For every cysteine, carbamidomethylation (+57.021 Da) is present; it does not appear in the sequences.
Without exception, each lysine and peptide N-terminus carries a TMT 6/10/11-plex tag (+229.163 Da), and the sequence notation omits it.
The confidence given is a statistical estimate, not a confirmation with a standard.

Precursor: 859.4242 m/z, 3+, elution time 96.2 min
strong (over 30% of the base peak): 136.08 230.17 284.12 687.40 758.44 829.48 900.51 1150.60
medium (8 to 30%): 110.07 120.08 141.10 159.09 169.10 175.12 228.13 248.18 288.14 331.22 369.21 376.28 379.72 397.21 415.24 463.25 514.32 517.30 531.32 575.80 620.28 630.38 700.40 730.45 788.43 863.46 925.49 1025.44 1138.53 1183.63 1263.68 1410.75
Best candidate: VANWYLDM(+15.99)SLLNQYWGSDR
Estimated confidence: high
Alternatives: none
Explained intensity: 20%
Interpreted peaks:
y1+ 175.12
y5+ 620.28
y8+ 1025.44
y9+ 1138.53
b3+ 514.32
b4+ 700.40
b5+ 863.46
immonium Y 136.08
immonium W 159.09
whole tag 230.17
Likely also present: TWLGAAAPADLSSVGLGMVFLPQHGAEATIAR (4+, m/z 859.96): b2+ 517.30, y5+ 531.32, b3+ 630.38, b4+ 687.40, b5+ 758.44, y8+ 788.43, b6+ 829.48, b7+ 900.51, y9+ 925.49, y11+ 1150.60, b10+ 1183.63, y12+ 1263.68, y13+ 1410.75

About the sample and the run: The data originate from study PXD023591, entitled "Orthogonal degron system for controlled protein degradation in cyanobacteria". Sample source (organism): Synechococcus elongatus PCC 7942 = FACHB-805. Sample details: strain: PCC 7942; method: TMT labelling, nanoLC-MS/MS Q Exactive HF-X, HCD DDA; mixed conditions: uninduced, 2 h induced, 4 h induced degron system (3 replicates each). The protease here was trypsin.